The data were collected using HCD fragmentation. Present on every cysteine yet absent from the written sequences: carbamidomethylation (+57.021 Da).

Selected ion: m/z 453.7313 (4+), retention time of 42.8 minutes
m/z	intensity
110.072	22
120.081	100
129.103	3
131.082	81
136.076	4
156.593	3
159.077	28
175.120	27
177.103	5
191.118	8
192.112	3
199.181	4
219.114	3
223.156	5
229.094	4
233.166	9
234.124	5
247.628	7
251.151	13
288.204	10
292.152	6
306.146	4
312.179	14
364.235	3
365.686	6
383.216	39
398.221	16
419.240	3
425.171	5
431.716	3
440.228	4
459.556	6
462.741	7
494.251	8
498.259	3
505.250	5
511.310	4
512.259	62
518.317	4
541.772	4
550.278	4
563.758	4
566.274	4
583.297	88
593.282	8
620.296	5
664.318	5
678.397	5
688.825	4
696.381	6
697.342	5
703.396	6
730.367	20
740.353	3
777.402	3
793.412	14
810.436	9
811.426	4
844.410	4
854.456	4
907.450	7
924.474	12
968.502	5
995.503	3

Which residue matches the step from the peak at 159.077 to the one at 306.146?
Here the gap is 147.069, a match for phenylalanine (F) with its residue mass of 147.068.

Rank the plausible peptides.
SAFLHLGQNNFAEAHR, 99%

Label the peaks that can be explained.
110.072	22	immonium H
120.081	100	immonium F
129.103	3	?
131.082	81	a(2)
136.076	4	?
156.593	3	y(2)(2+)
159.077	28	b(2)
175.120	27	y(1)
177.103	5	?
191.118	8	internal AF-CO
192.112	3	y(3)(2+)
199.181	4	?
219.114	3	internal AF
223.156	5	internal LH-CO
229.094	4	internal NN
233.166	9	?
234.124	5	?
247.628	7	y(4)-H2O(2+)
251.151	13	internal LH
288.204	10	?
292.152	6	y(5)(2+)
306.146	4	b(3)
312.179	14	y(2)
364.235	3	internal LHL
365.686	6	y(6)(2+)
383.216	39	y(3)
398.221	16	internal FLH
419.240	3	?
425.171	5	?
431.716	3	?
440.228	4	?
459.556	6	?
462.741	7	?
494.251	8	y(4)-H2O
498.259	3	?
505.250	5	?
511.310	4	?
512.259	62	y(4)
518.317	4	?
541.772	4	b(10)(2+)
550.278	4	?
563.758	4	y(10)-NH3(2+)
566.274	4	y(5)-NH3
583.297	88	y(5)
593.282	8	?
620.296	5	y(11)-NH3(2+)
664.318	5	?
678.397	5	?
688.825	4	y(12)-NH3(2+)
696.381	6	?
697.342	5	y(12)(2+)
703.396	6	?
730.367	20	y(6)
740.353	3	?
777.402	3	?
793.412	14	?
810.436	9	?
811.426	4	?
844.410	4	y(7)
854.456	4	b(8)
907.450	7	?
924.474	12	?
968.502	5	b(9)
995.503	3	?

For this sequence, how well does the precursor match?
The expected m/z is 453.7289, making the error +5.4 ppm.

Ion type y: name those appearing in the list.
y1, y2, y3, y4, y5, y6, y7 and y12.

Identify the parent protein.
Trafficking protein particle complex subunit 12 (TRAPPC12, Q8WVT3), residues 626 to 641.

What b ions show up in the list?
b2, b3, b8, b9 and b10.